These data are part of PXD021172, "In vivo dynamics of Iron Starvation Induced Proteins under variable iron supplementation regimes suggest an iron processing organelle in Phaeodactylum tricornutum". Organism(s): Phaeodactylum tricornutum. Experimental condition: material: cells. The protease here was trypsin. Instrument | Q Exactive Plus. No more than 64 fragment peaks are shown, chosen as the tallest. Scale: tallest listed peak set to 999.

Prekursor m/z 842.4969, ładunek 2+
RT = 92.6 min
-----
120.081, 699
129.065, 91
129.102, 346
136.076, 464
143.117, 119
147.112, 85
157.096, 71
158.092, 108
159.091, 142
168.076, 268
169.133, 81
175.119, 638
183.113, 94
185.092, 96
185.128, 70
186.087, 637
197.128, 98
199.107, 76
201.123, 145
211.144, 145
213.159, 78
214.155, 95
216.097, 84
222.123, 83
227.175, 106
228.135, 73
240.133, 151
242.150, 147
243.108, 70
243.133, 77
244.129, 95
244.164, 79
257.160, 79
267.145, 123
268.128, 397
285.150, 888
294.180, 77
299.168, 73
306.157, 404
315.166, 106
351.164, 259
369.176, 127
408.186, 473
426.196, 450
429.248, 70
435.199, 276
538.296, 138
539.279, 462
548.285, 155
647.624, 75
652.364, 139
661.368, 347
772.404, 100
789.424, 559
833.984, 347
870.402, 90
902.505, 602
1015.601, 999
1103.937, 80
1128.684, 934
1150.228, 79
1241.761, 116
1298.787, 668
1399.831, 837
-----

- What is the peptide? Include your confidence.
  {"QGVTGLILLQLLEMR": "99%"}

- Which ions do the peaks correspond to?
  129.102: internal-GV-CO; 157.096: internal-GV; 158.092: a2; 168.076: b2-H2O; 175.119: y1; 183.113: internal-VT-H2O; 186.087: b2; 201.123: internal-VT; 214.155: internal-LQ-CO; 227.175: internal-LI; 242.150: internal-LQ; 243.133: internal-LE; 257.160: a3; 267.145: b3-H2O; 268.128: b3-NH3; 306.157: y2; 315.166: internal-GVTG; 369.176: b4-NH3; 426.196: b5-NH3; 435.199: y3; 538.296: b6-H2O; 539.279: b6-NH3; 548.285: y4; 652.364: b7-NH3; 661.368: y5; 772.404: y6-NH3; 789.424: y6; 833.984: parent-NH3^2; 902.505: y7; 1015.601: y8; 1128.684: y9; 1241.761: y10; 1298.787: y11; 1399.831: y12

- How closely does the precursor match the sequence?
  The theoretical m/z is 842.4949, which gives an error of +2.3 ppm.

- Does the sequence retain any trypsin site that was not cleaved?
  None present.

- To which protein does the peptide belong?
  Small ribosomal subunit protein uS4c (rps4, A0T0H2), residues 79 to 93.

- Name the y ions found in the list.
  y1, y2, y3, y4, y5, y6, y7, y8, y9, y10, y11 and y12.